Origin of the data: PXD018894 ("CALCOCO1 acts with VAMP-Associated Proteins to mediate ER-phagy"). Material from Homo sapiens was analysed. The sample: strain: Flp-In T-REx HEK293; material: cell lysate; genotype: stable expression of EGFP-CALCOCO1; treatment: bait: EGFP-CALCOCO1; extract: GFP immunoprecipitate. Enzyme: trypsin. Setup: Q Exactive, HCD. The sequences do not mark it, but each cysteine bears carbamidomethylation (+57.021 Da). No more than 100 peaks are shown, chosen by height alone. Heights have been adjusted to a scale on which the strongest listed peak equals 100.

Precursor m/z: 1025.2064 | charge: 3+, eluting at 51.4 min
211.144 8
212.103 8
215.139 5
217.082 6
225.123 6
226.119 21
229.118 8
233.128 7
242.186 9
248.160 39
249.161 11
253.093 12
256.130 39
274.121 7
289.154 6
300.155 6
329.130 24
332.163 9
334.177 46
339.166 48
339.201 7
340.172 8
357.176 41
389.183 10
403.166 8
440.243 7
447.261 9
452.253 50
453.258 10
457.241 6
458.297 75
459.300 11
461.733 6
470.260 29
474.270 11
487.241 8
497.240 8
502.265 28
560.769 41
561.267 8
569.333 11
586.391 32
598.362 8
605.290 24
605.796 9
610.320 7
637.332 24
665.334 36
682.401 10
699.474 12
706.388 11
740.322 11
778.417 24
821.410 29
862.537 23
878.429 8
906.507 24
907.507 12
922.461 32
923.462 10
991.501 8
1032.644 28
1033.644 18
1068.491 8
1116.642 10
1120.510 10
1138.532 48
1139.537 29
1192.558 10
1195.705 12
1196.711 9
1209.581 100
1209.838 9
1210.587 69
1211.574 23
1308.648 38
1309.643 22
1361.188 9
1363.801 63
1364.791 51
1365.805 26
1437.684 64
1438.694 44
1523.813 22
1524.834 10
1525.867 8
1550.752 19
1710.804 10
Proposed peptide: (ac)-AAATIVHDTSEAVELCPAYGLYLKPITK
Match confidence: 0.99
Also possible: n/a
Mods: acetylation on the N-terminus
Theoretical neutral mass: 3072.5842 Da
Mass error: +4.3 ppm
Explained intensity: 77%
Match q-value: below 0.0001
Protein: A-kinase anchor protein 17A (AKAP17A, Q02040)
Location: 2-29
Species: Homo sapiens
Stretches of unproven order: A1-A3, S10-E11, P17-A18, G20-L21, P25-I26, T27-K28
Assigned peaks:
PI internal 211.144
TI internal 215.139
DT internal 217.082
VE internal 229.118
LK internal 242.186
y2 248.160
y2 iso1 249.161
HD internal 253.093
b3 256.130
LC internal 274.121
EAV internal 300.155
CPA internal 329.130
PAY internal 332.163
YGL internal 334.177
b4-H2O 339.166
b4-H2O iso1 340.172
b4 357.176
PAYG internal 389.183
ELC internal 403.166
GLYL internal 447.261
b5-H2O 452.253
b5-H2O iso1 453.258
y4 458.297
y4 iso1 459.300
b9^2 461.733
b5 470.260
YGLY internal 497.240
PAYGL internal 502.265
b11-H2O^2 560.769
b11-H2O^2 iso1 561.267
b6 569.333
y5 586.391
y10^2 598.362
b12^2 605.290
b12^2 iso1 605.796
y12^2 682.401
y6 699.474
b7 706.388
b8 821.410
y7 862.537
b9 922.461
b9 iso1 923.462
y9 1032.644
y9 iso1 1033.644
b11 1138.532
b11 iso1 1139.537
y10 1195.705
y10 iso1 1196.711
b12 1209.581
b12 iso1 1210.587
b13 1308.648
b13 iso1 1309.643
y12 1363.801
b14 1437.684
b14 iso1 1438.694
y13 1523.813
b15 1550.752
b16 1710.804